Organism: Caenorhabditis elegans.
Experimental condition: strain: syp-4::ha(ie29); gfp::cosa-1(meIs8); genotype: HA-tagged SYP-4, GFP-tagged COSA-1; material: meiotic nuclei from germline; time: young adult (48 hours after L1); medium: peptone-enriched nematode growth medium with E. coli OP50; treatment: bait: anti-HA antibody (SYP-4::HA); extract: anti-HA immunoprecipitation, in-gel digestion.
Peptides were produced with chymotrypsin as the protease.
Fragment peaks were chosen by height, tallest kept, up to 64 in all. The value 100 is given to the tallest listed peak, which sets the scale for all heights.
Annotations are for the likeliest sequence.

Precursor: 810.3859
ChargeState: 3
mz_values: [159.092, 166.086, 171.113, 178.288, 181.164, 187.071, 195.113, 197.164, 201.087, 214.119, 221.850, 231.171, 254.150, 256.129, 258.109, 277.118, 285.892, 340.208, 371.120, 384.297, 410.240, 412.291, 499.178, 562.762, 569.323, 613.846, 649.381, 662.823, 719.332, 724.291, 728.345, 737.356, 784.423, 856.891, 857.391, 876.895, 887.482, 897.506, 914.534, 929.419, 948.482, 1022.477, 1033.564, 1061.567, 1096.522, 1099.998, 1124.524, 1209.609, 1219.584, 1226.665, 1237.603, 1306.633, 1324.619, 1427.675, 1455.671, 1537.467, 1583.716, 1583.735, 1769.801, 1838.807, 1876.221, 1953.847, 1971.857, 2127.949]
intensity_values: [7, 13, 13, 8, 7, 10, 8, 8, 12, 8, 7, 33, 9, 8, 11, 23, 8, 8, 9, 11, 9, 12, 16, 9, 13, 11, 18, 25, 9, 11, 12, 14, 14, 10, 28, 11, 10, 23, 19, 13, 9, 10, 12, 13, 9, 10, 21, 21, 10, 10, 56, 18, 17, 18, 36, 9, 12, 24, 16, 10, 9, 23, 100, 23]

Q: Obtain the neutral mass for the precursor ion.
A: With 1.00728 as the proton mass, (m/z − 1.00728) × 3 = 2428.136 Da.

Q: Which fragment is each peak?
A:
m/z 231.171: y2 +VL
m/z 214.119: b2 +VN
m/z 724.291: b6
m/z 1124.524: b9 +MRI
m/z 562.762: b9++
m/z 1237.603: b10 +I
m/z 662.823: b11++ +S
m/z 1455.671: b12 +M
m/z 728.345: b12++
m/z 1583.735: b13 +Q
m/z 856.891: b14++ +E
m/z 1769.801: b15 +G
m/z 1971.857: b17 +SD
m/z 2127.949: b19 +VG
m/z 1099.998: b20++ +A
m/z 1219.584: b10-H2O
m/z 1306.633: b11-H2O
m/z 719.332: b12-H2O++
m/z 876.895: b15-NH3++
m/z 1838.807: b16-H2O
m/z 1953.847: b17-H2O
m/z 1096.522: a9
m/z 1209.609: a10
m/z 1427.675: a12
m/z 171.113: int. AV
m/z 187.071: int. EG
m/z 258.109: int. QE

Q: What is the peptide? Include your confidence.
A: VNEEDHMRIISMQEGSDVGAVL 99%

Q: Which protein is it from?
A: arginine kinase (CELE_F32B5.1, O01854), residues 293 to 314 (other genes whose proteins hold it: 1).

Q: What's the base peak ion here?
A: The peak at m/z 1971.857 is the ion b17, which here means the first 17 residues (VNEEDHMRIISMQEGSD), charge 1+.

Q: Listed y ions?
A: y2.